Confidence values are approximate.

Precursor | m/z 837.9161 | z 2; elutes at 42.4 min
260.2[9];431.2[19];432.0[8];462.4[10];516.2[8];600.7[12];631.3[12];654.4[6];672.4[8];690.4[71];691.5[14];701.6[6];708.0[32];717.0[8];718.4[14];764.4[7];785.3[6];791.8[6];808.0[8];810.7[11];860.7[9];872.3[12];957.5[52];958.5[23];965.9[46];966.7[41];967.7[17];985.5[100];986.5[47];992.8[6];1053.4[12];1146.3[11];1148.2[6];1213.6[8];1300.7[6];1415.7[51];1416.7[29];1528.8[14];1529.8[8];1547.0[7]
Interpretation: MEVDRSPGLPMSDLK
Chance of being right: 99%
Alternatives: n/a
PTMs: none | Formula: C70H119N19O24S2 | Calculated mass: 1673.8117 Da | Precursor error: +3.6 ppm | Bonds covered: 11 of 14 | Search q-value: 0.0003 | Organism: Homo sapiens | Neutral mass: 1673.818 Da
Fragment annotation: {"b9": 985.5, "y6": 690.4, "y9": 957.5, "b13": 1415.7, "b9 13C": 986.5, "y13++": 708.0, "b13 13C": 1416.7, "y9 13C": 958.5, "y8++": 431.2, "b6": 718.4, "y6 13C": 691.5, "b14": 1528.8, "b8": 872.3, "y11++": 600.7, "b5": 631.3, "y4": 462.4, "y8": 860.7, "y2": 260.2, "y6-H2O": 672.4, "b14 13C": 1529.8, "b11": 1213.6, "b6-NH3": 701.6, "y7-H2O": 785.3, "b12": 1300.7}

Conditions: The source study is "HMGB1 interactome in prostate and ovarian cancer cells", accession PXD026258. Source species: Homo sapiens. Sample conditions: material: cancer cells. The digesting enzyme was trypsin. The instrument was LTQ Orbitrap Velos, and the fragmentation method was CID. MS2 resolution: low (0.5 m/z tolerance).